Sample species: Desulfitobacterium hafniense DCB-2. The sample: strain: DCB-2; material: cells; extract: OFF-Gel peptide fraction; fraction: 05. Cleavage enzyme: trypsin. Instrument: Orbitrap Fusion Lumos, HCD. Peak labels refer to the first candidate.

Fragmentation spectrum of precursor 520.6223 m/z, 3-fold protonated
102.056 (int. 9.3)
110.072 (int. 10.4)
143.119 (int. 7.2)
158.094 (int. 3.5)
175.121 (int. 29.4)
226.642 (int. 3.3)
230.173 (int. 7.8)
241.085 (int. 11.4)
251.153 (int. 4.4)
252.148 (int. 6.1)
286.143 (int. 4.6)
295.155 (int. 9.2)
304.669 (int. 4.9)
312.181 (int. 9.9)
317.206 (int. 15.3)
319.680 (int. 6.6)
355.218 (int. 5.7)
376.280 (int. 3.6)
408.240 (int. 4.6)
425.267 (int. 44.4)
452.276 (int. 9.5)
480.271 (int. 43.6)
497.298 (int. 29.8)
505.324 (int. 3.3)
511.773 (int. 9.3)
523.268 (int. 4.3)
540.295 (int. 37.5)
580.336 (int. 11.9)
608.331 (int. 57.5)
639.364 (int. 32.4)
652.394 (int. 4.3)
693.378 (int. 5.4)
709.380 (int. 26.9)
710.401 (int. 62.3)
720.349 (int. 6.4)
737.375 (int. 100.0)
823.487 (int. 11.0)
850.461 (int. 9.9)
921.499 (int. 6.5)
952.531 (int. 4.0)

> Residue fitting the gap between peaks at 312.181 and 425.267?
For a gap of 113.086, the match is leucine or isoleucine (L/I), with residue mass 113.084.

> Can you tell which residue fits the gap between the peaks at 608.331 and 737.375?
The separation is 129.044, consistent with glutamate (E) at residue mass 129.043.

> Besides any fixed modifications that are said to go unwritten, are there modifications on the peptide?
Reportable modification: yes; a TMT 6/10/11-plex tag on the N-terminus.

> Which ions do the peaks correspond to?
immonium E = 102.056 | immonium H = 110.072 | y1-NH3 = 158.094 | y1 = 175.121 | tag ion = 230.173 | int LH = 251.153 | int AVD = 286.143 | y2-NH3 = 295.155 | y2 = 312.181 | b1 = 317.206 | y3-NH3 = 408.240 | y3 = 425.267 | a2 = 452.276 | b2 = 480.271 | y4-NH3 = 523.268 | y4 = 540.295 | a3 = 580.336 | b3 = 608.331 | y5 = 639.364 | b10++ = 693.378 | a4 = 709.380 | y6 = 710.401 | b4-NH3 = 720.349 | b4 = 737.375 | y7 = 823.487 | b5 = 850.461 | b6 = 921.499 | y8 = 952.531

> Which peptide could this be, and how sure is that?
1. [TMT6plex]-SYQEIAVDLHR	firm

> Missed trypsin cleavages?
None.

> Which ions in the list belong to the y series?
y1, y2, y3, y4, y5, y6, y7 and y8.

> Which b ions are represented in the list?
b1, b2, b3, b4, b5, b6 and b10.